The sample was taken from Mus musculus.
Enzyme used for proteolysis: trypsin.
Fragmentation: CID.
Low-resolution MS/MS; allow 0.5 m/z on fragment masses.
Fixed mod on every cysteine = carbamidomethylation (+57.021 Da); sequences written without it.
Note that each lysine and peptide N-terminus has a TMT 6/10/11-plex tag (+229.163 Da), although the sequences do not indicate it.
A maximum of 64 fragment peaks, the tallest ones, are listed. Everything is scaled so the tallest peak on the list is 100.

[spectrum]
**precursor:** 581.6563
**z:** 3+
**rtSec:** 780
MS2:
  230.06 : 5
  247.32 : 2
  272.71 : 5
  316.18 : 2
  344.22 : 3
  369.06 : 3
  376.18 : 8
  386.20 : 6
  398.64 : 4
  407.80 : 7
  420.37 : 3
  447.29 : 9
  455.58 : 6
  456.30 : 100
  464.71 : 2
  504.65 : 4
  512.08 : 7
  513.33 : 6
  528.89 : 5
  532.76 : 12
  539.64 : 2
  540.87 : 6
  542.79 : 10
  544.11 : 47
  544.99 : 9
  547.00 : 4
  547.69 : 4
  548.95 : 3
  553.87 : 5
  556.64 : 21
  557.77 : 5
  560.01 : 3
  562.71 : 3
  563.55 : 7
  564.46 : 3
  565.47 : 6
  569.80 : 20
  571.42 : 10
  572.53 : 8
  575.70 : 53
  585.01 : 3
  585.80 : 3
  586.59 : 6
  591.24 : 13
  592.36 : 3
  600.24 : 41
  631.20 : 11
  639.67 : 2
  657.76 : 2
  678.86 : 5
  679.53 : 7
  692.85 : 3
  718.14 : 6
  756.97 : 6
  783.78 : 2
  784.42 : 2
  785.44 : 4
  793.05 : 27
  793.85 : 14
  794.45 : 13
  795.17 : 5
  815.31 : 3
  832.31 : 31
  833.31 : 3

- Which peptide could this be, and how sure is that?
  RPGQQDNSSPAK [99%]

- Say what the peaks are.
  376.18  y1
544.11  y3
631.20  y4
832.31  y6
386.20  b1
456.30  b6 2+
556.64  b8 2+
600.24  b9 2+
591.24  b9-H2O 2+
447.29  y2 or b6-H2O 2+
575.70  precursor-H2O 3+
544.99  y3 iso1
833.31  y6 iso1

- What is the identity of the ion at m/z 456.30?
  The identity of the m/z 456.30 peak is b6 2+: the first 6 residues (RPGQQD), charge 2+.

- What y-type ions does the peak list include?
  y1, y3, y4 and y6.